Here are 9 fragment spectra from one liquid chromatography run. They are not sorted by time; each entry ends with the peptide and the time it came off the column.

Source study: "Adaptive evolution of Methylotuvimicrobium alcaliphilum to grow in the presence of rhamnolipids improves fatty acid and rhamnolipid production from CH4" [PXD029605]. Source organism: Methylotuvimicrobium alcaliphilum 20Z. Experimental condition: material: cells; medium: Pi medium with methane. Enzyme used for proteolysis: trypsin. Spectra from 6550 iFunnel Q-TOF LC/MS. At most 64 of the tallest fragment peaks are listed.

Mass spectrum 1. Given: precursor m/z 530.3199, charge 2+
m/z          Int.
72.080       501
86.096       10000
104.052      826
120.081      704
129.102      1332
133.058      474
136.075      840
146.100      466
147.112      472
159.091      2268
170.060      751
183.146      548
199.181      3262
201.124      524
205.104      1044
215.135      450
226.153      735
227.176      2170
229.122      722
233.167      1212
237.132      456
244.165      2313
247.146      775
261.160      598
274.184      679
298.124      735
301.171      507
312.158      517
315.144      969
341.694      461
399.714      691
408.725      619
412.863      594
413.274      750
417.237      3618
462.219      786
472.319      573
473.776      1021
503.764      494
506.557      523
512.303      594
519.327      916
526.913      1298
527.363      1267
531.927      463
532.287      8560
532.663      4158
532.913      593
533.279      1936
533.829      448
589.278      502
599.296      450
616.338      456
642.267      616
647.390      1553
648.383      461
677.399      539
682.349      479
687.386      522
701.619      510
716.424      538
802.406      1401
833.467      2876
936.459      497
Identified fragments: 86.096 is immonium L/I, 417.237 is y6++, 199.181 is a2, 833.467 is y6, 244.165 is y2, 159.091 is immonium W, 227.176 is b2, 647.390 is y5, 129.102 is y1-H2O, 473.776 is y7++, 315.144 is WQ internal, 519.327 is y4, 226.153 is y2-H2O, 120.081 is immonium F, 408.725 is y6-NH3++, 147.112 is y1
Match: ILWQFKPK (very strong, 99%)
Recorded at 26.6 min

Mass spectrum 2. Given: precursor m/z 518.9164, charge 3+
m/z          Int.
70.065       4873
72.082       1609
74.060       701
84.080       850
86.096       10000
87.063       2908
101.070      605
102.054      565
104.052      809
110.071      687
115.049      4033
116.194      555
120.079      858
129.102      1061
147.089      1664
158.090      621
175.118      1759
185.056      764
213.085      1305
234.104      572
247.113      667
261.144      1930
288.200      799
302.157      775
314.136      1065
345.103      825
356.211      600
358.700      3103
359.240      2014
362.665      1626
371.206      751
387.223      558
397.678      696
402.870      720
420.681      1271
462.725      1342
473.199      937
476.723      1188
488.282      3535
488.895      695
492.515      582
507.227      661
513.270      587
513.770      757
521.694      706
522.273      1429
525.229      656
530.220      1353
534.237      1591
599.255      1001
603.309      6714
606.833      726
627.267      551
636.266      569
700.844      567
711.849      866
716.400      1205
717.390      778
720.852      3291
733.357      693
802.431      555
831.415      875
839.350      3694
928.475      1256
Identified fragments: 86.096 is immonium L/I, 603.309 is y5, 70.065 is immonium P, 115.049 is b2, 839.350 is b9, 488.282 is y4, 720.852 is y13++, 358.700 is y6++, 359.240 is y3, 175.118 is y1, 362.665 is b8++, 534.237 is b11++, 530.220 is b6, 213.085 is PD internal, 928.475 is y8, 716.400 is y6, 476.723 is b10++, 314.136 is b7++, 473.199 is b5, 831.415 is y7, 711.849 is y13-H2O++, 84.080 is immonium K-NH3, 345.103 is b4, 288.200 is y2, 302.157 is y5++, 513.770 is y9++ isotope, 525.229 is b11-H2O++, 158.090 is y1-NH3, 513.270 is y9++, 102.054 is immonium E, 627.267 is b7
Match: GGDDKGPPDLDEAIR (very strong, 99%)
Recorded at 15.2 min

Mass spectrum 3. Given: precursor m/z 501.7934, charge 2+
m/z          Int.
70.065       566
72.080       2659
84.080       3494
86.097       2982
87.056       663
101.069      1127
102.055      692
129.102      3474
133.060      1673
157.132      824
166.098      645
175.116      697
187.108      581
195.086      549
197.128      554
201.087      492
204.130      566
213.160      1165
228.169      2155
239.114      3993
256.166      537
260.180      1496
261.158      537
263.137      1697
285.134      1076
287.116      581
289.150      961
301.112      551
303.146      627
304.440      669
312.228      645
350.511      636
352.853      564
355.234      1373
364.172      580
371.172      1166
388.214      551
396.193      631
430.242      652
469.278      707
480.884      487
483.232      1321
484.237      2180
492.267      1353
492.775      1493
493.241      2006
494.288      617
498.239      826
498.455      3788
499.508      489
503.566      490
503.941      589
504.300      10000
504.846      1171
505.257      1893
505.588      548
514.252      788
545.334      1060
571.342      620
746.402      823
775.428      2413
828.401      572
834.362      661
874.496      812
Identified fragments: 84.080 is immonium K-NH3, 86.097 is immonium L/I, 72.080 is immonium V, 775.428 is y7, 228.169 is b2, 545.334 is y5, 874.496 is y8, 175.116 is y1, 102.055 is immonium E, 571.342 is b5, 388.214 is y7++
Match: KVTELVSAR (strong, 90%)
Recorded at 7.4 min

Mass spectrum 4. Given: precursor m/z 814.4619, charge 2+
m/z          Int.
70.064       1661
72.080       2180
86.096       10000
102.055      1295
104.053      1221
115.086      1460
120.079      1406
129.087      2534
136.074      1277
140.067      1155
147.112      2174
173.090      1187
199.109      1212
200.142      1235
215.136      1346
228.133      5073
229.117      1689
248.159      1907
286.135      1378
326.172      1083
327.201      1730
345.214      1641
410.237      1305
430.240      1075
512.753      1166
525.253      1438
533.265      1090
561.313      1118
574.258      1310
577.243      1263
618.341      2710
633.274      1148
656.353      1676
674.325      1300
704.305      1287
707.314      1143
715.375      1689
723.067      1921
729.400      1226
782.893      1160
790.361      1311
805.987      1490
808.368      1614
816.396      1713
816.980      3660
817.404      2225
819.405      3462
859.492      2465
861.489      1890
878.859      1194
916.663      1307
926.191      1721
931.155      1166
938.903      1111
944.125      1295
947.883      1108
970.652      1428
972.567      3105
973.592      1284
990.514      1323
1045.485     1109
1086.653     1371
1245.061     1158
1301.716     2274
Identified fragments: 86.096 is immonium L/I, 228.133 is b2, 972.567 is y9, 618.341 is y6, 859.492 is y8, 1301.716 is y12, 72.080 is immonium V, 147.112 is y1, 248.159 is y2, 327.201 is b3, 656.353 is b6, 102.055 is immonium E, 200.142 is a2, 561.313 is y5, 430.240 is y8++
Match: LNVDTIIQLGAELTK (very strong, 99%)
Recorded at 79.2 min

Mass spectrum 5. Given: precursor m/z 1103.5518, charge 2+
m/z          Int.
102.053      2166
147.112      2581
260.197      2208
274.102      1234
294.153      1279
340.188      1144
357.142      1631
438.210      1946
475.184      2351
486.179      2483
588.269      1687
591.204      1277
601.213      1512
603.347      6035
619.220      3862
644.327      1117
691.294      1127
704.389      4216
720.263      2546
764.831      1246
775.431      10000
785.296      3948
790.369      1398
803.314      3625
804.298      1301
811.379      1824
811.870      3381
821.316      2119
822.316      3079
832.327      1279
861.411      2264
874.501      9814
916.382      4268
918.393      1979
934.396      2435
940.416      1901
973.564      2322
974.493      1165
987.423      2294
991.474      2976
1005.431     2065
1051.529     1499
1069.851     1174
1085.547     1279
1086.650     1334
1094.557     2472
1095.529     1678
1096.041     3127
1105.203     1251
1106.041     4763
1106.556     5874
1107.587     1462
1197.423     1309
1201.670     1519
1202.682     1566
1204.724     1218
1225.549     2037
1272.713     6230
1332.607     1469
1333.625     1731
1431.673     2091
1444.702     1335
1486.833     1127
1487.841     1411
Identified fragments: 775.431 is y8, 874.501 is y9, 1272.713 is y13, 603.347 is y6, 916.382 is b9-H2O, 704.389 is y7, 619.220 is b6, 803.314 is b8-H2O, 147.112 is y1, 720.263 is b7, 486.179 is b5-H2O, 1094.557 is parent-H2O++, 934.396 is b9, 973.564 is y10, 987.423 is b10-H2O, 260.197 is y2, 102.053 is immonium E, 821.316 is b8, 1431.673 is b14, 1005.431 is b10, 357.142 is b4-H2O, 1202.682 is y12 isotope, 1201.670 is y12, 601.213 is b6-H2O, 1051.529 is y21-NH3++, 1332.607 is b13, 1487.841 is y15 isotope, 1086.650 is y11, 274.102 is b3, 1486.833 is y15
Match: SGETEDTTIADLVVATGTGQIK (very strong, 99%)
Recorded at 54.5 min

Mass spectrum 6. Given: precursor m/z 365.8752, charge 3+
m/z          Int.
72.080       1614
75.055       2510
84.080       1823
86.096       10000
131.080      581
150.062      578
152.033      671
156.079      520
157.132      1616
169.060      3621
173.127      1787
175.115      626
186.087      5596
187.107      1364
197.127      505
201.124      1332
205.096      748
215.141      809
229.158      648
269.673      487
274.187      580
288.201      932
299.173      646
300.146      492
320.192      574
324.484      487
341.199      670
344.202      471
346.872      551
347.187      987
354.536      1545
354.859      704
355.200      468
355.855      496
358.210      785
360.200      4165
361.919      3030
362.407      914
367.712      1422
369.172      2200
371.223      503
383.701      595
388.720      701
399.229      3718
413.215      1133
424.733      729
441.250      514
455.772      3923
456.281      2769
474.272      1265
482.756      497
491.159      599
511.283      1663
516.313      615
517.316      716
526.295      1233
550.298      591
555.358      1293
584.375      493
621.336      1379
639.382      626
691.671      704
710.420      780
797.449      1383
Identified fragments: 86.096 is immonium L/I, 186.087 is b2, 360.200 is parent-NH3+++, 455.772 is y8++, 399.229 is y7++, 169.060 is b2-NH3, 369.172 is b4-NH3, 84.080 is immonium K-NH3, 173.127 is LS-CO internal, 511.283 is y9-NH3++, 797.449 is y7, 201.124 is LS internal, 526.295 is y4, 413.215 is y3, 710.420 is y6, 299.173 is b3, 639.382 is y5, 320.192 is y5++, 346.872 is y9+++
Match: GQLSALLHEK (very strong, 99%)
Recorded at 17.8 min

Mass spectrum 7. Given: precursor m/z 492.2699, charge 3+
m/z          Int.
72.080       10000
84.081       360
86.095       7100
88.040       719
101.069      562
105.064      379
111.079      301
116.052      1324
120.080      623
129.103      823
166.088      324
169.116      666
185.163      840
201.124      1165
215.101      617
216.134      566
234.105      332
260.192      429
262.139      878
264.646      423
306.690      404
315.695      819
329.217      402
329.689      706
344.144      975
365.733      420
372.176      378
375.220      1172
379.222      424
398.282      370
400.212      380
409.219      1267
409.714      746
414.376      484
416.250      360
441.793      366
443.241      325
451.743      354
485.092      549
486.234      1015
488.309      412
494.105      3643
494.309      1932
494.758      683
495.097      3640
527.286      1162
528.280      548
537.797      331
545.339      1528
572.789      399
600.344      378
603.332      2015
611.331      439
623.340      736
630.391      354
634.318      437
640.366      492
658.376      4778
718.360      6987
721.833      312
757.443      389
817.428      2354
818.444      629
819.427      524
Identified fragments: 72.080 is immonium V, 86.095 is immonium L/I, 718.360 is y6, 658.376 is b6, 817.428 is y7, 603.332 is y5, 409.219 is y7++, 375.220 is y3, 201.124 is SL internal, 527.286 is b5-H2O, 344.144 is DDL internal, 262.139 is y2, 129.103 is y1-H2O, 88.040 is immonium D, 329.689 is b6++, 215.101 is VD internal, 216.134 is b2, 640.366 is b6-H2O, 379.222 is b7++, 488.309 is y4, 329.217 is b3, 757.443 is b7, 400.212 is y7-H2O++, 84.081 is immonium K-NH3
Match: SKLESLVDDLIDK (very strong, 99%)
Recorded at 52.3 min

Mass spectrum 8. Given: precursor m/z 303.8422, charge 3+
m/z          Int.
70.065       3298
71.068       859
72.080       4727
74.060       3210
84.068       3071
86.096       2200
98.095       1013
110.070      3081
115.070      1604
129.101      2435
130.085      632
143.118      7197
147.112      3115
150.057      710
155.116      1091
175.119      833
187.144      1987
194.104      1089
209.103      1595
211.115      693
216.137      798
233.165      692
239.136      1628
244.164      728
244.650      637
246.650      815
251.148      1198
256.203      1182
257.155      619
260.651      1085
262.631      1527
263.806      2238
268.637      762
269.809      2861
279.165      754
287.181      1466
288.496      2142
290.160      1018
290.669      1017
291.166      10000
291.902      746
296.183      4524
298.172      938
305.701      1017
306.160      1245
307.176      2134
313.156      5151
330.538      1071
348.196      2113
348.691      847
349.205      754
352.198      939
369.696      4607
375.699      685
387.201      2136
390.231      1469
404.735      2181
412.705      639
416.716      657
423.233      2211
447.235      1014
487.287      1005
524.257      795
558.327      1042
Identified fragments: 291.166 is y3, 72.080 is immonium V, 70.065 is immonium P, 74.060 is y1++, 147.112 is y1, 110.070 is immonium H, 129.101 is y1-H2O, 423.233 is b4, 86.096 is immonium L/I, 404.735 is y8++, 348.196 is y7++, 187.144 is a2, 390.231 is y4, 260.651 is b5++, 558.327 is y6, 487.287 is y5, 352.198 is b3, 298.172 is parent-NH3+++, 216.137 is y2-H2O, 130.085 is y1-NH3
Match: TIHAPVGSK (very strong, 99%)
Recorded at 6.6 min

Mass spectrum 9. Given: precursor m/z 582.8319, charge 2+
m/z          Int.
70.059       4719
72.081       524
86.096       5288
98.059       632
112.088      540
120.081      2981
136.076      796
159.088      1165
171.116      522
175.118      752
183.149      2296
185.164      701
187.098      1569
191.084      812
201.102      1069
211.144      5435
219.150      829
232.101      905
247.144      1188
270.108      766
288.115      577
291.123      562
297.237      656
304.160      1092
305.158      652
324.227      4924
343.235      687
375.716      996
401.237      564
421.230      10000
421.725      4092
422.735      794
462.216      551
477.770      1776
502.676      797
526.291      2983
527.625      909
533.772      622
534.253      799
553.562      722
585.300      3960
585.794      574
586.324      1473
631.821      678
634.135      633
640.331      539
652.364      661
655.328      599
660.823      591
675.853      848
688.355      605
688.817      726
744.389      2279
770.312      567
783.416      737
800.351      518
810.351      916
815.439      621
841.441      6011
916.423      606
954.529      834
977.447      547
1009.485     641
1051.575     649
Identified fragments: 421.230 is y7++, 841.441 is y7, 211.144 is b2, 86.096 is immonium L/I, 324.227 is b3, 526.291 is y9++, 183.149 is a2, 744.389 is y6, 477.770 is y8++, 304.160 is y2, 954.529 is y8, 534.253 is y4, 175.118 is y1, 1051.575 is y9, 112.088 is immonium R-NH3
Match: IPLPPLTEER (very strong, 99%)
Recorded at 33.2 min